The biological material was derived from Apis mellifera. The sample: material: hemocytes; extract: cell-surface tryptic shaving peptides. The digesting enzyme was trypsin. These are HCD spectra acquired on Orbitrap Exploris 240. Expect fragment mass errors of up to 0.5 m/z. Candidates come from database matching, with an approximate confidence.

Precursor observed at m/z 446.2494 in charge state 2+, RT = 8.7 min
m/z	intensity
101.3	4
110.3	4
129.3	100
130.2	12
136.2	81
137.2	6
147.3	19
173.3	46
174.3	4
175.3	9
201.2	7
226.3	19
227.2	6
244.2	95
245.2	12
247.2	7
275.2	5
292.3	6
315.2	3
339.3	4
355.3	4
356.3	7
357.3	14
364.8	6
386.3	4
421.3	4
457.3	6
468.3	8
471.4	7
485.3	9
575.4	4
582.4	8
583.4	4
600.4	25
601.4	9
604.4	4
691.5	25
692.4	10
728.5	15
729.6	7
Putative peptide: YKENLPK
Match confidence: 0.99
PTMs: none | Formula: C41H66N10O12 | Theoretical neutral mass: 890.4862 Da | Precursor error: -2.2 ppm | Taxon: Apis mellifera | Neutral mass: 890.484 Da
Annotation: 147.3 (y1); 244.2 (y2); 357.3 (y3); 471.4 (y4); 600.4 (y5); 728.5 (y6); 292.3 (b2); 421.3 (b3); 129.3 (y1-18); 226.3 (y2-18); 339.3 (y3-18); 582.4 (y5-18); 275.2 (b2-17); 601.4 (y5 M+1); 729.6 (y6 M+1)